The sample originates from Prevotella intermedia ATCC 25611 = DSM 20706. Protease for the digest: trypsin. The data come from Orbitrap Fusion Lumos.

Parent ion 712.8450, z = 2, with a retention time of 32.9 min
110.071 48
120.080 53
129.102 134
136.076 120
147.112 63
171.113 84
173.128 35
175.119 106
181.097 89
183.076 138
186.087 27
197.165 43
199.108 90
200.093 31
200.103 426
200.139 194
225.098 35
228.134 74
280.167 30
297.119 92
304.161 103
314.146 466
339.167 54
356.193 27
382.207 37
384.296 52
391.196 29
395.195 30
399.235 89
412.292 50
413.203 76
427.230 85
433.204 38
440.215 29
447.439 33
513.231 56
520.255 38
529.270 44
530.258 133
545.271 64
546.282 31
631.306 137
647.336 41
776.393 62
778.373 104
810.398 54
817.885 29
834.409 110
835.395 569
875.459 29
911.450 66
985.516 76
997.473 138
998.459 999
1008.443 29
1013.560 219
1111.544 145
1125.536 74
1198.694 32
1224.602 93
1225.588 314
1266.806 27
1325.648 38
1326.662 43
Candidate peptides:
  AQNIYGFTPEQ[Deamidated]R (confidence 99%)
PTMs: deamidation on Q11
Elemental formula: C63H93N17O21
Intensity explained: 69%
Bonds covered: 10 of 11
Observed mass: 1423.675 Da
Assigned peaks: 120.080 Imm-F, 136.076 Imm-Y, 171.113 internal-TP-CO, 175.119 y1, 181.097 internal-TP-H2O, 183.076 b2-NH3, 199.108 internal-TP, 200.103 b2, 200.139 internal-NI-CO, 228.134 internal-NI, 297.119 b3-NH3, 304.161 y2, 314.146 b3, 356.193 internal-QNI, 391.196 internal-NIY, 399.235 a4, 427.230 b4, 433.204 y3, 513.231 y4-NH3, 530.258 y4, 631.306 y5, 778.373 y6, 835.395 y7, 998.459 y8, 1111.544 y9, 1225.588 y10